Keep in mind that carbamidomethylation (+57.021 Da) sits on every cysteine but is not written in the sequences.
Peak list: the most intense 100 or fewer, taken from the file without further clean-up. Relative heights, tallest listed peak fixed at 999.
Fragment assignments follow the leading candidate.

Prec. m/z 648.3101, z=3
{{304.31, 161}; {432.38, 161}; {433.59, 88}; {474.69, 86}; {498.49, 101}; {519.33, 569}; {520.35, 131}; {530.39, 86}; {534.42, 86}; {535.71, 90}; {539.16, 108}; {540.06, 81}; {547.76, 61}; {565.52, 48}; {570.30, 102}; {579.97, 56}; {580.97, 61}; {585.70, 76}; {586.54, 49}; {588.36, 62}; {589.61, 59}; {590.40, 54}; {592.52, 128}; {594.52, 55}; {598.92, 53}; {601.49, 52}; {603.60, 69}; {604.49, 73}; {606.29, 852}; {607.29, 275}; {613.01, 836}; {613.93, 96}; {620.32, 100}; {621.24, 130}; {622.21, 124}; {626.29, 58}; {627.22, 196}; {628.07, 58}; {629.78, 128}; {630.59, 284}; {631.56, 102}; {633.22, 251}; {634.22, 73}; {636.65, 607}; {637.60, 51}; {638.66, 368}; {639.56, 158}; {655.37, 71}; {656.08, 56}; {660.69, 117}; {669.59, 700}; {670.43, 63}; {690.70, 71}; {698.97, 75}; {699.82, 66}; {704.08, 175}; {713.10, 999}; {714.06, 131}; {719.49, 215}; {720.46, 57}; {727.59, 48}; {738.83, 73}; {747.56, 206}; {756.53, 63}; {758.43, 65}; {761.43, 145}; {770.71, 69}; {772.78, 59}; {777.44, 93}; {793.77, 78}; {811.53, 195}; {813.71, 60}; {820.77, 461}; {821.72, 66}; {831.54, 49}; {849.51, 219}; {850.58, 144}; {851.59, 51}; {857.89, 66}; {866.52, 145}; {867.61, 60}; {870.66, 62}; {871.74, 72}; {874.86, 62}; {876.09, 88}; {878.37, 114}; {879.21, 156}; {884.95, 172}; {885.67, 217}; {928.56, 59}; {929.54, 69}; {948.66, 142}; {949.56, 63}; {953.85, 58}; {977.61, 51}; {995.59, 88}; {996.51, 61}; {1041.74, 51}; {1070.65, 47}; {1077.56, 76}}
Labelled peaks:
713.10	b13^2
606.29	y5
613.01	b11^2
669.59	b12^2
519.33	y4
820.77	b15^2
607.29	y5 iso1
849.51	b8
719.49	y6
747.56	b14-H2O^2
811.53	b15-H2O^2
704.08	b13-H2O^2
884.95	b16^2
304.31	y2
432.38	y3
866.52	y7
850.58	b8 iso1
948.66	b9
520.35	y4 iso1
498.49	y8^2
995.59	y8
876.09	b16-H2O^2
530.39	b10-H2O^2
534.42	b5
756.53	b14^2
949.56	b9 iso1
588.36	y5-H2O
996.51	y8 iso1
867.61	y7 iso1
656.08	y11^2
831.54	b8-H2O
Best match: HPEGIVSEVEM[Oxidation]LSSQER (prob. 0.99)
Mods: oxidation on M11
Elemental formula: C80H131N23O31S
Monoisotopic mass: 1941.9102 Da
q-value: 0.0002
Protein: A-kinase anchor protein 12 (Akap12, Q9WTQ5)
Residues: 476-492

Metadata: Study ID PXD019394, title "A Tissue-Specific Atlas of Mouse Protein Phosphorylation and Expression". The sample was prepared from Mus musculus. Sample details: run type: fraction series; material: brain; extract: whole proteome, in-gel tryptic digest; fraction: 2. Peptides were produced with trypsin as the protease. Acquired on LTQ Orbitrap with CID. Fragments were measured at unit resolution, so match them within 0.5 m/z.